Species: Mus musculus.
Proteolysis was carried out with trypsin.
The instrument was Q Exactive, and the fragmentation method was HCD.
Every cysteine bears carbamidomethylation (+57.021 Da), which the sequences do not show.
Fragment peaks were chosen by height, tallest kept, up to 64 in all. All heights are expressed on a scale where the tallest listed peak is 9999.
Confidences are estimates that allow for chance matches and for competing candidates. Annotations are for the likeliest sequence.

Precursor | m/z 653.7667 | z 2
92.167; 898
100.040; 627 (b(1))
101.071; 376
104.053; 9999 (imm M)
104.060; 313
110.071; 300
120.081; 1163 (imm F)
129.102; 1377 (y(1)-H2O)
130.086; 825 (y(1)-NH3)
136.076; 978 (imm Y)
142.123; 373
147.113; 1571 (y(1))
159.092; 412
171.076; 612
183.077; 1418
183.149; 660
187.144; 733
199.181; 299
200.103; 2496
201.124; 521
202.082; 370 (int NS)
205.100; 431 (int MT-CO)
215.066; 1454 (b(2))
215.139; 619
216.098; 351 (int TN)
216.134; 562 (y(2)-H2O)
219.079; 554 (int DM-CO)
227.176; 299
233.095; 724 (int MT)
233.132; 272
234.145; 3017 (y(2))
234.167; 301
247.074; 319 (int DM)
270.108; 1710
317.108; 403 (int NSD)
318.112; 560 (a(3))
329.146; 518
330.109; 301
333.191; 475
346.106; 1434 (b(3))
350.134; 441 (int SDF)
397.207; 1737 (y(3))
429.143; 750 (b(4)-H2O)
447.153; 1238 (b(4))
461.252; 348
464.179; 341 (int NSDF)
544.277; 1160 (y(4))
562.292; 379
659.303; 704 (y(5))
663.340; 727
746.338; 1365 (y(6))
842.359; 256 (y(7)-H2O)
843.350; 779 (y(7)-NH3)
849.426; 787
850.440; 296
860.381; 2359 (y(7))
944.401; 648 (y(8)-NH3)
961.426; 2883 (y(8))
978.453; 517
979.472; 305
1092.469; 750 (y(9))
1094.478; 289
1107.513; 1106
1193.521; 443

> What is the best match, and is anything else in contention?
(+42.01)-GDMTNSDFYSK (prob. 0.99)
Apparently also in the isolation window: AQEEWTTGAWK [z=2] - b(2) at 200.103, b(3) at 329.146, y(2) at 333.191, y(4) at 461.252, y(7) at 849.426, y(9) at 1107.513